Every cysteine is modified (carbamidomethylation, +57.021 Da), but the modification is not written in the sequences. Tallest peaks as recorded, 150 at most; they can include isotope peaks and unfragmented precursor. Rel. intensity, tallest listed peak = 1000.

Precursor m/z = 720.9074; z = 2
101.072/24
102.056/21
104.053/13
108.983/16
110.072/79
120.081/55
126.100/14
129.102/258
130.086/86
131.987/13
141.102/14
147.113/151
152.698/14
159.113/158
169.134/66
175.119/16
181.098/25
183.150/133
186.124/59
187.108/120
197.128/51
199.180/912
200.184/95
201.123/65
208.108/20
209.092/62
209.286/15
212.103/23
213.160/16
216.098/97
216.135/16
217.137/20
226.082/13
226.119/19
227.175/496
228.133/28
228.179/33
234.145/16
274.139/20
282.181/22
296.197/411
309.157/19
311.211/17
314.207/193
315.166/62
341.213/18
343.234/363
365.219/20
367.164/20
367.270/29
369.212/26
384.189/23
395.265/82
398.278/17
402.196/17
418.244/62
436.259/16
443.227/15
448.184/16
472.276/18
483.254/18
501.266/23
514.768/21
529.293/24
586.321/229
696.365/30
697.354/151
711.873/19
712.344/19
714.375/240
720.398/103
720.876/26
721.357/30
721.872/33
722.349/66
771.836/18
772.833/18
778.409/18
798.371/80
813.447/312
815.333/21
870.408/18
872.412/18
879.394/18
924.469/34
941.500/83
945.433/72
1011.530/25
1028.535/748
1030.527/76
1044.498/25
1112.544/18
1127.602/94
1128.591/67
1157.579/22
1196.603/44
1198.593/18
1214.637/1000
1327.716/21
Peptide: IISVSQVQGGEPVK
Confidence: almost certain
Mods: none
Elemental formula: C63H109N17O21
Mass error: +1.3 ppm
Matched intensity: 78%
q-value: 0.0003
Neutral mass: 1439.800 Da
Labelled peaks: imm. Q = 101.072, imm. E = 102.056, y1-H2O+ = 129.102, y1-NH3+ = 130.086, y1+ = 147.113, internal-SV-CO = 159.113, internal-PV-CO = 169.134, internal-SV = 187.108, internal-PV = 197.128, a2+ = 199.180, a2+ 13C = 200.184, internal-IS = 201.123, internal-SQ = 216.098, b2+ = 227.175, internal-QV = 228.133, b2+ 13C = 228.179, internal-SVS = 274.139, b3-H2O+ = 296.197, b3+ = 314.207, internal-VSQ = 315.166, y3+ = 343.234, b4-H2O+ = 395.265, internal-SVSQ = 402.196, internal-SQVQ = 443.227, y4+ = 472.276, y10++ = 514.768, y5+ = 529.293, y6+ = 586.321, y7-H2O+ = 696.365, y7-NH3+ = 697.354, y7+ = 714.375, y8+ = 813.447, y9-NH3+ = 924.469, y9+ = 941.500, y10+ = 1028.535, y11+ = 1127.602, y12+ = 1214.637, y13+ = 1327.716

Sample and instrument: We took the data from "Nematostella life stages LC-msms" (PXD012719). The material is from Nematostella vectensis. Peptides were produced with trypsin as the protease. What were the spectra measured on? Q Exactive. Note that fragments of known charge are reported as if singly charged.